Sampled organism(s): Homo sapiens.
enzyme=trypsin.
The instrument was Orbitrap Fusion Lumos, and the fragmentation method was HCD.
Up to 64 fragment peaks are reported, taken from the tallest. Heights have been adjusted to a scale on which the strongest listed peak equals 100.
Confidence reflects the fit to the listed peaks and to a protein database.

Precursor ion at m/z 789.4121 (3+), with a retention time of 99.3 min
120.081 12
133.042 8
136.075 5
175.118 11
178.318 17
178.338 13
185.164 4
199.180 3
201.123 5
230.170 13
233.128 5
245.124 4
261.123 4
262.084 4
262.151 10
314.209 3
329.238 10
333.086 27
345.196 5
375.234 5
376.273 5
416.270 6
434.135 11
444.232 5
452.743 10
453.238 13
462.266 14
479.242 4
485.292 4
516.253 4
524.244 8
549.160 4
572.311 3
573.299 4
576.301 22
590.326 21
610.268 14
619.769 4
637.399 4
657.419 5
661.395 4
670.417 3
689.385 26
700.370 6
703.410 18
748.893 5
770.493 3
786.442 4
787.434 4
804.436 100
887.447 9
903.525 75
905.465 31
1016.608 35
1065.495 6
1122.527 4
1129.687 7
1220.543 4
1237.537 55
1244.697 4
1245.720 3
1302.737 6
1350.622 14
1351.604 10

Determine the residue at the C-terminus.
Arginine [R].

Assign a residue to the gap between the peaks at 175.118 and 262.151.
A gap of 87.033 fits serine (S), residue mass 87.032.

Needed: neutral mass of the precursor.
From (m/z − 1.00728) × 3 we get 2365.214 Da.

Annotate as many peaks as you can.
175.118 -> y1 +R, 262.151 -> y2 +S, 375.234 -> y3 +L, 462.266 -> y4 +S, 590.326 -> y5 +Q, 703.410 -> y6 +L, 903.525 -> y8 +VT, 1016.608 -> y9 +L, 1129.687 -> y10 +L, 329.238 -> b1 +(tmt)-V, 416.270 -> b2 +S, 576.301 -> b3 +C(cam), 689.385 -> b4 +L, 905.465 -> b6 +DT, 1065.495 -> b7 +C(cam), 1237.537 -> b9 +GD, 1350.622 -> b10 +L, 245.124 -> y2-NH3, 572.311 -> y5-H2O, 573.299 -> y5-NH3, 786.442 -> y7-H2O, 787.434 -> y7-NH3, 887.447 -> b6-H2O, 201.123 -> internal VT, 262.084 -> internal TC(cam), 314.209 -> internal LVT, 333.086 -> internal C(cam)GD, 434.135 -> internal DTC(cam)G, 133.042 -> imm C(cam), 230.170 -> cleaved tag

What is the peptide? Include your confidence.
(tmt)-VSC(cam)LDTC(cam)GDLLVTLQSLSR, very high

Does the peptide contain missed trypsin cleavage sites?
Missed sites: 0.

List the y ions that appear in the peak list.
y1, y2, y3, y4, y5, y6, y8, y9 and y10.

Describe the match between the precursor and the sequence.
With a calculated m/z of 789.4134, the error comes to -1.7 ppm.

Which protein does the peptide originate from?
BOS complex subunit NOMO1 (NOMO1, Q15155), residues 509 to 527 (shared; other genes: 2).